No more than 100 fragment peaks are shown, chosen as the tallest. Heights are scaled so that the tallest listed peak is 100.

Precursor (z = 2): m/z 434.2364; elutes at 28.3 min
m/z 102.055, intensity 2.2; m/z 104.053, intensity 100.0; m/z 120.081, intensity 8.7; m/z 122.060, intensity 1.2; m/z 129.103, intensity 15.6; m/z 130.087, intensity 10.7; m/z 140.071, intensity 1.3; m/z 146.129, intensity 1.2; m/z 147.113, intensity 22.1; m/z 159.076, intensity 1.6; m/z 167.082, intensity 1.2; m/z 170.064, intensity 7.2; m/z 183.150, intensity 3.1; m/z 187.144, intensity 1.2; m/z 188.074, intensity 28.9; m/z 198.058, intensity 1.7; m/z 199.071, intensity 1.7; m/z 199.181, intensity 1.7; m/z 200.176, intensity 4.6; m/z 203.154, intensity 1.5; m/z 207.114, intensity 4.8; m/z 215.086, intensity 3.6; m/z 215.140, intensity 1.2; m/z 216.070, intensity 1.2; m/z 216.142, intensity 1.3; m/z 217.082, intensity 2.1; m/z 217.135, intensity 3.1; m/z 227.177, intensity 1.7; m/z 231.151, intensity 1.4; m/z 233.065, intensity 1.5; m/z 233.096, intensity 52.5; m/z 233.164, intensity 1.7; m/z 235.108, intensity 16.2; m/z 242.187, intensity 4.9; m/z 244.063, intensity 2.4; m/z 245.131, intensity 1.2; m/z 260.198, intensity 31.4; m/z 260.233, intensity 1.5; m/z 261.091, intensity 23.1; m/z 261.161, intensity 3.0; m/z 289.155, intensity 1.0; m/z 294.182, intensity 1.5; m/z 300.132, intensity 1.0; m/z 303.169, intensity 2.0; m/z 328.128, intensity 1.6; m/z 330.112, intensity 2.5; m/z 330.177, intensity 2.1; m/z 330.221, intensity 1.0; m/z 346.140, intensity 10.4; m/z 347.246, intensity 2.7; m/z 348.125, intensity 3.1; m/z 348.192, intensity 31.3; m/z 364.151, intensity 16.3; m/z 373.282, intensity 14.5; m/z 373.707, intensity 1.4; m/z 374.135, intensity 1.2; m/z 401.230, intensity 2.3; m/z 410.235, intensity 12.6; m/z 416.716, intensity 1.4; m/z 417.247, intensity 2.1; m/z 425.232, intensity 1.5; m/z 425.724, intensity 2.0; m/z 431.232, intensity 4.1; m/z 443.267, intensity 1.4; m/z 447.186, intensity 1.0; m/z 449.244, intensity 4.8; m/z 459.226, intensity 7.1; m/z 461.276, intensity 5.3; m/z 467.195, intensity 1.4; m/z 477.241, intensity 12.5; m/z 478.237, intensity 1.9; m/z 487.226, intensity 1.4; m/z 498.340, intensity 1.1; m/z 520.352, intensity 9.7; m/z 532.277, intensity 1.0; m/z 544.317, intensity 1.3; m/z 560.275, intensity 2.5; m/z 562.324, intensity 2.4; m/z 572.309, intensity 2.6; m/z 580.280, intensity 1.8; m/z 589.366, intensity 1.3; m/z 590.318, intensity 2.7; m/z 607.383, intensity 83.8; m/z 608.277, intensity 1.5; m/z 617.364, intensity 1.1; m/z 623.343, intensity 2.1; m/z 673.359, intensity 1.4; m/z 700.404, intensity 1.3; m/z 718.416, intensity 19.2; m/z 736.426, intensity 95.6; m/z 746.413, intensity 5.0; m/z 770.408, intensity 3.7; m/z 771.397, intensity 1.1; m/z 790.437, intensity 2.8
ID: MESFLLK (99%)
Modified residues: none; Formula: C40H66N8O11S; Error: +1.2 ppm; Protein: Protein translocase subunit SecY (secY, Q6LXD0); Location: 1-7; Taxon: Methanococcus maripaludis; Residues the ladder does not order: none
Peak identities: 104.053 -> immonium M | 736.426 -> y6 | 607.383 -> y5 | 233.096 -> a2 | 260.198 -> y2 | 348.192 -> internal SFL | 261.091 -> b2 | 147.113 -> y1 | 718.416 -> y6-H2O | 364.151 -> internal ESF | 235.108 -> internal SF | 129.103 -> y1-H2O | 373.282 -> y3 | 130.087 -> y1-NH3 | 346.140 -> internal ESF-H2O | 520.352 -> y4 | 120.081 -> immonium F | 461.276 -> internal SFLL | 242.187 -> y2-H2O | 207.114 -> internal SF-CO | 348.125 -> b3 | 261.161 -> internal FL | 330.112 -> b3-H2O | 102.055 -> immonium E | 217.082 -> internal ES | 425.724 -> prec-NH3(2+) | 580.280 -> a5 | 199.181 -> internal LL-CO | 233.164 -> internal FL-CO | 199.071 -> internal ES-H2O | 227.177 -> internal LL | 608.277 -> b5 | 425.232 -> prec-H2O(2+)

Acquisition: The study covers Nitratidesulfovibrio vulgaris str. Hildenborough and Methanococcus maripaludis S2. Sample conditions: treatment: monoculture; material: whole cells; medium: CCMA medium, anaerobic, 37 °C; time: stationary phase. Proteins were cut into peptides with trypsin. The mass spectrometer used was Orbitrap Exploris 480, with HCD as the fragmentation method.